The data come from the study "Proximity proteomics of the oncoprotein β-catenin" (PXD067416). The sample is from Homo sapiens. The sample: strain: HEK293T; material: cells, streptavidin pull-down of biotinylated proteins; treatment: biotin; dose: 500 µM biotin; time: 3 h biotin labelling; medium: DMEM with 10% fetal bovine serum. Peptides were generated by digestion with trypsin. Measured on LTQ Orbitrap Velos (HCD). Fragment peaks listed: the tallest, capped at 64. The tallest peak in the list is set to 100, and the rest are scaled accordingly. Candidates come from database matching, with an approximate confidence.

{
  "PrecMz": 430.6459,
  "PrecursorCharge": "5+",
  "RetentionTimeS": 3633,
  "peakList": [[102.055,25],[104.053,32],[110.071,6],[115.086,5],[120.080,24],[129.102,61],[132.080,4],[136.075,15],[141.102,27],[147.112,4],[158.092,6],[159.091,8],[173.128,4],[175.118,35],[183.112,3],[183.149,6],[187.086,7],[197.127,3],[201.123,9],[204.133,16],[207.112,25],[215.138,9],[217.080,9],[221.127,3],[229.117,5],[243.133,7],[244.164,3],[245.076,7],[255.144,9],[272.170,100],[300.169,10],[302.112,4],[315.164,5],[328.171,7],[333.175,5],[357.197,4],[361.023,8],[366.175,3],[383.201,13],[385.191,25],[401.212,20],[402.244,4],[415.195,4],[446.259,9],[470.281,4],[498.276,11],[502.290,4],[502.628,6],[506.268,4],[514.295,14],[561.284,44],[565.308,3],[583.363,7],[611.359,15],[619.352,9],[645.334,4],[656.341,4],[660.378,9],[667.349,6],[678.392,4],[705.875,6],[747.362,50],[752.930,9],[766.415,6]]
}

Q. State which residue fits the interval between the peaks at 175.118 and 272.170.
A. The step is 97.052; proline (P) has residue mass 97.053 and matches it.

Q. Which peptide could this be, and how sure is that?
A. RGNGLIKVNGRPLEMIEPR, 0.99

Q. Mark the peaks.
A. {"102.055": "E immonium", "104.053": "M immonium", "158.092": "y1-NH3", "175.118": "y1", "215.138": "internal-LE-CO", "243.133": "internal-LE", "255.144": "y2-NH3", "272.170": "y2", "328.171": "b3", "357.197": "a4", "383.201": "y3-H2O", "385.191": "b4", "401.212": "y3", "470.281": "a5", "498.276": "b5", "502.290": "b14+++", "502.628": "b14+++ isotope", "514.295": "y4", "583.363": "a6", "611.359": "b6", "645.334": "y5", "656.341": "y11++", "705.875": "y12++", "752.930": "b14++"}

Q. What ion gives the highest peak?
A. Peak at m/z 272.170, assigned y2: the last 2 residues (PR), charge 1+.

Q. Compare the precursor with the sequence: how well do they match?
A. m/z calculated: 430.6463. Resulting error: -0.9 ppm.

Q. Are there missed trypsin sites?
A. 2 in total, after R1 and K7.

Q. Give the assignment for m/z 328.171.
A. The peak at m/z 328.171 is assigned to b3, which represents the first 3 residues (RGN), charge 1+.